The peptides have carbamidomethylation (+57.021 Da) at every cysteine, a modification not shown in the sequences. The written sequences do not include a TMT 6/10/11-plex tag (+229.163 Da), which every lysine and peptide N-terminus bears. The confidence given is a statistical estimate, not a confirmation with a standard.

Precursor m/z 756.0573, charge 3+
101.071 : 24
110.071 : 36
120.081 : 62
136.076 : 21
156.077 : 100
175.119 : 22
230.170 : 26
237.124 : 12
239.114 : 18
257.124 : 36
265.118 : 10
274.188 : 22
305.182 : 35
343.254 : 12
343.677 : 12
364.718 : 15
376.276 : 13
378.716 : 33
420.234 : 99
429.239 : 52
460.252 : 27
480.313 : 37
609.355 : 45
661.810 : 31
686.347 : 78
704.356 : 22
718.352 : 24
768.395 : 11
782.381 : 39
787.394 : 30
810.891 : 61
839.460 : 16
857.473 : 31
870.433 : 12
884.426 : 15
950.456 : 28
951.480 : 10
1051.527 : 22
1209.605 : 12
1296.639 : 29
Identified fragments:
b5-18(2+): 420.234
y6: 686.347
imm(F): 120.081
b5(2+): 429.239
b3: 609.355
b2: 480.313
imm(H): 110.071
b3(2+): 305.182
b4(2+): 378.716
b5: 857.473
y7: 787.394
y8: 950.456
y4: 460.252
intact tag: 230.170
y2: 274.188
y1: 175.119
imm(Y): 136.076
b5-18: 839.460
y6(2+): 343.677
b1: 343.254
int. TY-28: 237.124
int. TY: 265.118
Hits:
1) LHEFTISGTTYTPEGEVR (99%)
Calculated monoisotopic mass: 2265.1480 Da
Intensity explained: 60%
Cleavages seen: 11 of 17
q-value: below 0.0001
Protein match: Sarcoplasmic/endoplasmic reticulum calcium ATPase 3 (Atp2a3, P18596)
Position in protein: 379-396
Protein's organism: Rattus norvegicus
Neutral mass: 2265.150 Da
Order taken from the database: I6-T10, P13-E14, G15-E16

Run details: Sample from Rattus norvegicus. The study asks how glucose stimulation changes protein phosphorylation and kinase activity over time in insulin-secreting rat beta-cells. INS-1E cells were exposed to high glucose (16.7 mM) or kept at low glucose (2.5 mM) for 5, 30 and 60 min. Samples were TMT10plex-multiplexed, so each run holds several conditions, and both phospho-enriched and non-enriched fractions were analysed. Conditions of this sample: strain: INS-1E; material: cell lysate; medium: Krebs-Ringer bicarbonate HEPES buffer; multiplexed conditions: high glucose 16.7 mM and low glucose 2.5 mM at 5, 30 and 60 min. The digesting enzyme was trypsin. Run on LTQ Orbitrap Elite.